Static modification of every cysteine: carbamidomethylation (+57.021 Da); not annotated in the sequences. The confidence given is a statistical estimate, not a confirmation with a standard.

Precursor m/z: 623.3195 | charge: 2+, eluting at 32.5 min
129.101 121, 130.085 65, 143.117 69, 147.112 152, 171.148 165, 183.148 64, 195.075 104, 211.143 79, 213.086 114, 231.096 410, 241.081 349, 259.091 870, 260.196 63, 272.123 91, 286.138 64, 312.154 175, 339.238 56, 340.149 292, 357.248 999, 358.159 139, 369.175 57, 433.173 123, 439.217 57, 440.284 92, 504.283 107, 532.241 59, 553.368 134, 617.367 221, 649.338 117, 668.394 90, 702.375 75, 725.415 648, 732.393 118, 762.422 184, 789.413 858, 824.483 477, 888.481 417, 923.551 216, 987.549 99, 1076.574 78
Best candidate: EEVVGDLM[+15.9949]PLK
Match probability: 99%
Could also be: nothing close
PTMs: oxidation on M8; Precursor mass error: -6.3 ppm; Explained intensity: 86%; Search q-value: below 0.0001; Protein: tRNA (guanine-N(7)-)-methyltransferase (trmB, A5FKA8); Residues: 25-35; Protein's organism: Flavobacterium johnsoniae; Measured neutral mass: 1244.624 Da; Residues whose order the peaks leave open: none
Annotated peaks: y1-H2O = 129.101, y1-NH3 = 130.085, y1 = 147.112, int. PL-CO = 183.148, int. PL = 211.143, a2 = 231.096, b2-H2O = 241.081, b2 = 259.091, y2 = 260.196, int. VGD = 272.123, int. GDL = 286.138, y3-H2O = 339.238, b3-H2O = 340.149, y3 = 357.248, b3 = 358.159, int. GDLM[+15.9949] = 433.173, b4-H2O = 439.217, y4-CH4SO = 440.284, y4 = 504.283, y5-CH4SO = 553.368, y5 = 617.367, y6-CH4SO = 668.394, y7-CH4SO = 725.415, y6 = 732.393, y7 = 789.413, y8-CH4SO = 824.483, y8 = 888.481, y9-CH4SO = 923.551, y9 = 987.549

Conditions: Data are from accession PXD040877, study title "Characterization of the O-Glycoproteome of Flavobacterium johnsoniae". The sample material stems from Flavobacterium johnsoniae UW101. Proteins were proteolysed with trypsin. The instrument in this experiment was Orbitrap Fusion Lumos.